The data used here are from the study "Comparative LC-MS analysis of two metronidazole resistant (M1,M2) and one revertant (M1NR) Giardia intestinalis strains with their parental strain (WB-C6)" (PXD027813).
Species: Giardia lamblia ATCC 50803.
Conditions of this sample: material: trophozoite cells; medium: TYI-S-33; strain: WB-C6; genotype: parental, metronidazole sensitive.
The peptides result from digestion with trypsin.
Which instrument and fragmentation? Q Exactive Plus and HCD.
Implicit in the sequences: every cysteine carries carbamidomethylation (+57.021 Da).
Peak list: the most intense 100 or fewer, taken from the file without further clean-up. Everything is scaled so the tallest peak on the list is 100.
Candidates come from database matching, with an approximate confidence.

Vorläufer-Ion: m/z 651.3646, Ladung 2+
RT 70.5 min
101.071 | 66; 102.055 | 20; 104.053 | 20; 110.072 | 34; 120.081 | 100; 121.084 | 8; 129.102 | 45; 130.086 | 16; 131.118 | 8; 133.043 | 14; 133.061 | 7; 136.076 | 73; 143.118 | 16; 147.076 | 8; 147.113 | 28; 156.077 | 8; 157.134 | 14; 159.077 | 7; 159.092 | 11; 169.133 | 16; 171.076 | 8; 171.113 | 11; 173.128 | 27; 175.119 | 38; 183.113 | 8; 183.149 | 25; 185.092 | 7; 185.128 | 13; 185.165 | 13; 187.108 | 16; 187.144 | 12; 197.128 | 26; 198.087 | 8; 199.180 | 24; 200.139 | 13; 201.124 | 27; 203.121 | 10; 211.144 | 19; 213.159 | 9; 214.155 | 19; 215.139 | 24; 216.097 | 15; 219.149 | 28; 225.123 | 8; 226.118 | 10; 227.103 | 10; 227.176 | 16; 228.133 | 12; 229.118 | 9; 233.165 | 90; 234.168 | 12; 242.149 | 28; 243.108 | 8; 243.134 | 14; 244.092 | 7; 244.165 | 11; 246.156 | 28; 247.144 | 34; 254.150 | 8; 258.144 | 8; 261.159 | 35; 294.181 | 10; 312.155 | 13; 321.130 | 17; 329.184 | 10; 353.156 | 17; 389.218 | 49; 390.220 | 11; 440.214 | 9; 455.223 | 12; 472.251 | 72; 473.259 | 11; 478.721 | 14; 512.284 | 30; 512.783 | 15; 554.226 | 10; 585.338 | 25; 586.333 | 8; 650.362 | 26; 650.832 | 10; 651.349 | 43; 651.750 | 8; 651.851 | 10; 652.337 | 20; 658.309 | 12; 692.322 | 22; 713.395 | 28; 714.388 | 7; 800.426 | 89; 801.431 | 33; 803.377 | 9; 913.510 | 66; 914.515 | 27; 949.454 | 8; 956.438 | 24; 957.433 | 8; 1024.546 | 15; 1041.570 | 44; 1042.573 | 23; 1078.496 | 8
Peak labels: Imm-Q 101.07 | Imm-E 102.06 | Imm-F 120.08 | Imm-F M+1 121.08 | y1 175.12 | a2 233.17 | a2 M+1 234.17 | y2 246.16 | b2 261.16 | internal QLS 329.18 | b3 389.22 | b3 M+1 390.22 | y4-NH3 455.22 | y4 472.25 | y4 M+1 473.26 | y9-H2O^2+ 512.28 | y9-H2O^2+ M+1 512.78 | y5 585.34 | y6 713.40 | y7 800.43 | y7 M+1 801.43 | y8 913.51 | y8 M+1 914.52 | y9-NH3 1024.55 | y9 1041.57 | y9 M+1 1042.57
Peptide call: FIQLSQLPEAR
Assignment confidence: 99%
Taxon: Giardia intestinalis | Neutral mass: 1300.715 Da